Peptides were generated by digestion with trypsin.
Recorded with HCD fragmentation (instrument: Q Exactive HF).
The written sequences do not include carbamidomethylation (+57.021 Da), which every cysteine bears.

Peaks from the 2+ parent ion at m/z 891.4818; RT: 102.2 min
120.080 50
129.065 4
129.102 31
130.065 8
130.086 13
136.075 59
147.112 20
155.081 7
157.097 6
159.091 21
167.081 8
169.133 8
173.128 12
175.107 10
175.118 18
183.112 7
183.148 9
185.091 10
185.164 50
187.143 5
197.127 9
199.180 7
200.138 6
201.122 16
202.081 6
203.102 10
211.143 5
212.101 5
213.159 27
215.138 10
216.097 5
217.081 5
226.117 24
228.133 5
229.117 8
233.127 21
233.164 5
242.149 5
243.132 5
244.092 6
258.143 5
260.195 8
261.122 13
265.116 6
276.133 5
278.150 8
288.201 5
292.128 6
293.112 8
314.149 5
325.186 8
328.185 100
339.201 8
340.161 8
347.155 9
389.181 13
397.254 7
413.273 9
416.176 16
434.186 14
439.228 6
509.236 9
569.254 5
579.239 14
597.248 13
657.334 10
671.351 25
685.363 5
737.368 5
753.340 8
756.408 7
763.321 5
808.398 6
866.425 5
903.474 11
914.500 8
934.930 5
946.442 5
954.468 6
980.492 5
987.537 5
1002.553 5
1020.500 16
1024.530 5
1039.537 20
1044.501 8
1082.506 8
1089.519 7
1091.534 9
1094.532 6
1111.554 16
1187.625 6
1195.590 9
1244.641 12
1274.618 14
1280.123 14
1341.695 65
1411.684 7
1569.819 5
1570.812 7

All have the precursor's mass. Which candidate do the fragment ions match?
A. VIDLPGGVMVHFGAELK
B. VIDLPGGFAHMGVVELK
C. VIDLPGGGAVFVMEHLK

The answer is VIDLPGGGAVFVMEHLK, option C. Matches among the b and y ions: 9 for A, 10 for B and 14 for C.

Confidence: 99%
Fragment ions: 328.185 = b3; 1341.695 = y13; 185.164 = a2; 120.080 = immonium F; 129.102 = y1-18; 213.159 = b2; 671.351 = y13^2+; 147.112 = y1; 130.086 = y1-17; 1244.641 = y12; 903.474 = y7; 657.334 = y5; 340.161 = int(PGGGA); 260.195 = y2; 325.186 = int(LPGG); 397.254 = y3; 1570.812 = y15 M+1; 756.408 = y6; 439.228 = int(PGGGAV); 1187.625 = y11; 228.133 = int(GAV); 1569.819 = y15; 1002.553 = y8; 212.101 = int(PGG)